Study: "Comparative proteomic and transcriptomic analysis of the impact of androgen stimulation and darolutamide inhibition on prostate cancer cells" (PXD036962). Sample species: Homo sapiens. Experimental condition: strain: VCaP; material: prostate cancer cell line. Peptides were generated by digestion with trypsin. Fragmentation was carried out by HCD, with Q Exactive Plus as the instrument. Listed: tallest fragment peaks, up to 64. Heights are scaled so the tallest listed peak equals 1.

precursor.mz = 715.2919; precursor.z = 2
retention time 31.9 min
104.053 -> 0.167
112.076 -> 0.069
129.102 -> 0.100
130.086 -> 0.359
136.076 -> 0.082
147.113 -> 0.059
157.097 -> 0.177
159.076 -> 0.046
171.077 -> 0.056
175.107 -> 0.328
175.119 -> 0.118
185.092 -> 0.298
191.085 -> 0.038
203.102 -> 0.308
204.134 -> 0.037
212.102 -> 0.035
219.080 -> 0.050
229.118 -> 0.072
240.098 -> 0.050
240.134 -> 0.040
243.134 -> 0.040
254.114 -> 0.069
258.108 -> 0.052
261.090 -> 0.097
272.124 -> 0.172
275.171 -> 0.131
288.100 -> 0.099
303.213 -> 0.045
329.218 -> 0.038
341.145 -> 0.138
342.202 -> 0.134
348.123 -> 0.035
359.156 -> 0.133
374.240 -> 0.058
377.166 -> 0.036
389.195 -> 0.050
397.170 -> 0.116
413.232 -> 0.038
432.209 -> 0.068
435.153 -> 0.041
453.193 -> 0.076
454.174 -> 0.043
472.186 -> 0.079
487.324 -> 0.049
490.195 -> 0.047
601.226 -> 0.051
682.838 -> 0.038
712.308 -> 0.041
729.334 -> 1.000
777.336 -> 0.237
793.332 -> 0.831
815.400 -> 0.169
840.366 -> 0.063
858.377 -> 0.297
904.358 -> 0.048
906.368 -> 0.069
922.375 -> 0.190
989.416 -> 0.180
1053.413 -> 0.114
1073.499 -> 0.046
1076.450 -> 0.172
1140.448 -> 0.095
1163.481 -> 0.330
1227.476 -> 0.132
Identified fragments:
- 175.119: y1 +R
- 453.193: y3 +M(+15.99)M
- 793.332: y6 +PNE
- 397.170: y6^2
- 922.375: y7 +E
- 1053.413: y8 +M
- 1140.448: y9 +S
- 1227.476: y10 +S
- 203.102: b2 +TT
- 377.166: b4 +SS
- 389.195: y3-CH4SO
- 729.334: y6-CH4SO
- 858.377: y7-CH4SO
- 904.358: y7-H2O
- 989.416: y8-CH4SO
- 1076.450: y9-CH4SO
- 1163.481: y10-CH4SO
- 185.092: b2-H2O
- 272.124: b3-H2O
- 359.156: b4-H2O
- 490.195: b5-H2O
- 175.107: a2
- 341.145: int. EPN
- 348.123: int. SME
- 435.153: int. SSME
- 472.186: int. MEPN
- 104.053: imm(M)
Hits:
1. TTSSMEPNEM(+15.99)MR (low)
2. TTSSMEPNEMM(+15.99)R (low)
Organism: Homo sapiens
Precursor neutral mass: 1428.569 Da